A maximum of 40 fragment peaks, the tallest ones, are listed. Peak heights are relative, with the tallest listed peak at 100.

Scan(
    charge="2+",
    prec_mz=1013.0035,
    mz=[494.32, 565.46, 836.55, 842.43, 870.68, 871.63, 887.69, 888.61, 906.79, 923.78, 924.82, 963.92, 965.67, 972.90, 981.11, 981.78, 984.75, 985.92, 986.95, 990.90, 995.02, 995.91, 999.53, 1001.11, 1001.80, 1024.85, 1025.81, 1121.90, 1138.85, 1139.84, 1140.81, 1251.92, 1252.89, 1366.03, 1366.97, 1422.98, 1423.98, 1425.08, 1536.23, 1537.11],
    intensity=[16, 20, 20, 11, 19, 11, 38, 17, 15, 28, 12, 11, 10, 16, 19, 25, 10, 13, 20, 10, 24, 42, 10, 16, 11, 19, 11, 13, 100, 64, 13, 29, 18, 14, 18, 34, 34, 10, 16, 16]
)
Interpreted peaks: y4 at 494.32, y5 +A at 565.46, y8 +SAL at 836.55, y9 +S at 923.78, y10 +T at 1024.85, y11 +N at 1138.85, y12 +I at 1251.92, y13 +N at 1366.03, y14 +G at 1422.98, y15 +L at 1536.23, y18^2 +NEM[+15.9949] at 963.92, b8 at 887.69, b9 +N at 1001.80, b8-NH3 at 870.68, b9-NH3 at 984.75, y17^2 or y9-NH3 at 906.79, b8-NH3 13C at 871.63, b8 13C at 888.61, y9 13C at 924.82, y10 13C at 1025.81, y11 13C at 1139.84, y12 13C at 1252.89, y14 13C at 1423.98, y15 13C at 1537.11
Best hit: VNEM[+15.9949]LGNINTSSALAAFEK (0.99)
PTMs: oxidation on M4 | Elemental formula: C86H141N23O31S | Monoisotopic mass: 2023.9885 Da | Error: +2.0 ppm | Share of listed intensity explained: 69% | Measured neutral mass: 2023.992 Da

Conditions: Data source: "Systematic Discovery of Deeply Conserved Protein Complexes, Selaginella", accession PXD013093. In terms of species, the sample is from Selaginella moellendorffii. The sample was digested using trypsin. Measurements were performed with Orbitrap Fusion Lumos as the instrument. Fragment tolerance: 0.5 m/z.